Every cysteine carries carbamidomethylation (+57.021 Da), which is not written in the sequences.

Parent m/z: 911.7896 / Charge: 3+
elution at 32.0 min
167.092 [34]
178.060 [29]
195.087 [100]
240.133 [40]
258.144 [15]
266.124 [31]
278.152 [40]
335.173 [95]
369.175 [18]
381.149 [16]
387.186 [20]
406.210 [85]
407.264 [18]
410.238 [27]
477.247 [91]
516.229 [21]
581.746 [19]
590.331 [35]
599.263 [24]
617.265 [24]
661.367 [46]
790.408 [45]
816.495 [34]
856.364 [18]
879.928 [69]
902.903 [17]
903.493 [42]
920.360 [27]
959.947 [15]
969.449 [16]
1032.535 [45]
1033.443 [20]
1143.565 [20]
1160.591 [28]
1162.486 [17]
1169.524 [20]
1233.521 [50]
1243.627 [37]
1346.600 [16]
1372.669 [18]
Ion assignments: 407.264 y3; 816.495 y7; 195.087 b2; 266.124 b3; 381.149 b4; 902.903 b18++; 167.092 a2
Call: GHADGM[Dioxidation]VSGAAHTTQHTILPALQFIK
Probability: 0.35
Competing matches: anything else (0.65)

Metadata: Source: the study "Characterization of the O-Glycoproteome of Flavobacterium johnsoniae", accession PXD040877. Sample species: Flavobacterium johnsoniae UW101. Experimental condition: strain: UW101; material: soluble fraction; extract: SDS-PAGE gel bands, trypsin digest. Digestion enzyme: trypsin. Source instrument: Orbitrap Fusion Lumos.